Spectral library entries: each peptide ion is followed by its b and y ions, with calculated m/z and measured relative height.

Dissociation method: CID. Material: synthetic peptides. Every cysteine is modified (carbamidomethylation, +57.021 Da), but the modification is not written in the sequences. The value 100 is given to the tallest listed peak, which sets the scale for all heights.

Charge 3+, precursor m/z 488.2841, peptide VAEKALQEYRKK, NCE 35
147.113 4 y1+
171.113 14 b2+
275.208 2 y2+
297.690 15 y4++
300.155 4 b3+
362.211 2 y5++
370.719 2 b7++
426.240 27 y6++
428.250 6 b4+
431.309 12 y3+
435.240 7 b8++
482.782 40 y7++
499.287 5 b5+
516.772 4 b9++
518.301 27 y8++
582.348 73 y9++
594.372 21 y4+
612.372 7 b6+
646.870 100 y10++
658.870 99 b11++
682.388 98 y11++
723.415 12 y5+
740.430 5 b7+
851.473 4 y6+
869.473 8 b8+
964.557 1 y7+
1035.595 2 y8+

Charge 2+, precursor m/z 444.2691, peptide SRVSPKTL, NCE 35
233.150 29 y2+
244.140 2 b2+
264.150 2 b5++
322.703 1 y6++
328.198 11 b6++
343.209 2 b3+
361.245 17 y3+
378.722 59 b7++
400.753 3 y7++
430.241 18 b4+
458.297 3 y4+
545.329 3 y5+
644.398 2 y6+
655.389 100 b6+
756.436 1 b7+

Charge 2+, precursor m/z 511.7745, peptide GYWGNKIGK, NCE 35
147.113 1 y1+
204.134 9 y2+
221.092 6 b2+
317.218 6 y3+
401.732 100 y7++
407.171 5 b3+
410.211 1 b7++
445.313 4 y4+
464.193 3 b4+
483.264 14 y8++
559.356 8 y5+
578.236 3 b5+
616.378 57 y6+
706.331 3 b6+
802.457 36 y7+
819.415 13 b7+
876.436 5 b8+

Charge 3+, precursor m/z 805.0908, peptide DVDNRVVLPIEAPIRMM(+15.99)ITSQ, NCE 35
234.108 3 y2+
335.156 6 y3+
448.240 6 y4+
456.251 2 b8++
504.777 4 b9++
546.781 13 y9++
561.319 2 b10++
582.299 7 y10++
595.276 4 y5+
625.841 7 b11++
646.820 6 y11++
661.359 22 b12++
699.342 3 b6+
703.363 2 y12++
709.886 5 b13++
726.316 5 y6+
751.889 26 y13++
766.428 9 b14++
798.410 2 b7+
844.478 11 b15++
882.417 8 y7+
907.499 2 y16++
909.998 14 b16++
911.495 27 b8+
983.516 41 b17++
985.550 2 y17++
995.501 2 y8+
1008.547 2 b9+
1040.058 100 b18++
1042.571 3 y18++
1090.582 100 b19++
1092.554 33 y9+
1100.085 2 y19++
1121.631 3 b10+
1134.098 80 b20++
1163.591 5 y10+
1250.674 4 b11+
1292.634 2 y11+
1321.711 6 b12+

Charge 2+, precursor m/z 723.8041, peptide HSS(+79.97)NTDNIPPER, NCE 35
225.098 5 b2+
392.097 2 b3+
401.214 4 y3+
475.174 2 b8++
498.267 100 y4+
506.139 2 b4+
523.701 2 b9++
528.259 1 y9++
607.187 3 b5+
611.351 6 y5+
636.748 2 b11++
655.275 1 y11++
836.257 3 b7+
840.421 3 y7+
941.469 3 y8+
949.341 46 b8+
1046.394 3 b9+
1055.512 8 y9+
1222.510 5 y10+
1272.489 2 b11+
1309.542 1 y11+